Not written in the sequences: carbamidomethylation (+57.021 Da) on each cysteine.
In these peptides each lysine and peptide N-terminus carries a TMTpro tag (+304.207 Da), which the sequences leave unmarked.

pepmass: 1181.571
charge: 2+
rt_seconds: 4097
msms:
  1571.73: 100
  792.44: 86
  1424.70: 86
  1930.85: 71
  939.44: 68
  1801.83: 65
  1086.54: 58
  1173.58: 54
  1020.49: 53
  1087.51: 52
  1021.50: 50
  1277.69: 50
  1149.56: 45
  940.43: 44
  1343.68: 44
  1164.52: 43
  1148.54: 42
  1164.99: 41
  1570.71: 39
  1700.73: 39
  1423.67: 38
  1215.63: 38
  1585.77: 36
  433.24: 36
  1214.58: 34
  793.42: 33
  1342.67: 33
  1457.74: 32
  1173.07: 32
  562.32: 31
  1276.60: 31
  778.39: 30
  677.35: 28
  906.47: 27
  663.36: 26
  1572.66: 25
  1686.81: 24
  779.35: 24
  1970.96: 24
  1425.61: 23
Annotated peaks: {"b1": 433.24, "b2": 562.32, "b3": 663.36, "y6": 677.35, "y7": 778.39, "b4": 792.44, "b4 13C": 793.42, "y8": 906.47, "b5": 939.44, "b5 13C": 940.43, "y9": 1020.49, "b6": 1086.54, "y10": 1148.54, "b7": 1214.58, "y11": 1276.60, "b8": 1342.67, "y12": 1423.67, "y13": 1570.71}
Peptide: QETEFFQQNQTGNIMSR (99%)
Modifications: only the fixed ones
Matched intensity: 42%
Bonds covered: 11 of 16
Observed mass: 2361.127 Da
Residues whose order the peaks leave open: G12-R17

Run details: The material is from Homo sapiens. Experimental condition: strain: Ramos; material: cells; extract: streptavidin enrichment of probe-labelled proteins (protein-directed ABPP); method: TMT multiplex, MS3, Orbitrap; multiplexed conditions: DMSO or competitors FWG-1A, FWG-1B, FWG-2A, FWG-2B (50 µM, 3 h) followed by alkyne probes FWG-3A, FWG-3B, FWG-4A, FWG-4B (10 µM, 1 h); fraction: 06. The proteins underwent trypsin digestion. Frag. method: CID. MS2 resolution: low (0.5 m/z tolerance).